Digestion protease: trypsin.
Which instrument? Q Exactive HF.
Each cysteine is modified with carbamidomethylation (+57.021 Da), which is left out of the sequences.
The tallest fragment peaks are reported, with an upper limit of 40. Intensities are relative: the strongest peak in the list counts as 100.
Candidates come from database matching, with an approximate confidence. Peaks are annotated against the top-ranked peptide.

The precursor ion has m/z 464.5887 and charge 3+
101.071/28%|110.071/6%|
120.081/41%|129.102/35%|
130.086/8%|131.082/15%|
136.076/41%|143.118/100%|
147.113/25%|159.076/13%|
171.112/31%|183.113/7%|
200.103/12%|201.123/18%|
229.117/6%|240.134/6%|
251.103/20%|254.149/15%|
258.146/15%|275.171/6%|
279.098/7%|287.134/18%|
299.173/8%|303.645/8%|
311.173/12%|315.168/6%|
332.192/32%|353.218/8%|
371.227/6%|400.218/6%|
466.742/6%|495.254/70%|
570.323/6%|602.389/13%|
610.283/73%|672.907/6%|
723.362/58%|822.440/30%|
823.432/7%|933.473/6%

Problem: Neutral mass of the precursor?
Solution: Neutral mass: 1390.744 Da; formula: (m/z − 1.00728) × 3.

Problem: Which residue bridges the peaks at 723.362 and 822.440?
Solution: Observed 99.078, residue mass 99.068, matched to valine (V).

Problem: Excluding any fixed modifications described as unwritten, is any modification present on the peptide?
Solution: None to report.

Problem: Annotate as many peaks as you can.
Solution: Imm-Q = 101.071 | y(1)-H2O = 129.102 | y(1)-NH3 = 130.086 | SA-CO internal = 131.082 | Imm-Y = 136.076 | a(2) = 143.118 | y(1) = 147.113 | SA internal = 159.076 | b(2) = 171.112 | LS-H2O internal = 183.113 | AQ internal = 200.103 | LS internal = 201.123 | LD internal = 229.117 | DY-CO internal = 251.103 | y(2)-NH3 = 258.146 | y(2) = 275.171 | DY internal = 279.098 | SAQ internal = 287.134 | AQV internal = 299.173 | y(3)-NH3 = 315.168 | y(3) = 332.192 | b(4)-H2O = 353.218 | b(4) = 371.227 | LSAQ internal = 400.218 | y(8)-H2O++ = 466.742 | y(4) = 495.254 | b(6) = 570.323 | y(5) = 610.283 | y(6) = 723.362 | y(7) = 822.440 | y(8)-NH3 = 933.473

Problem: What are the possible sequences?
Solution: GLLSAQVLDYGQK
Chance of being right: 0.99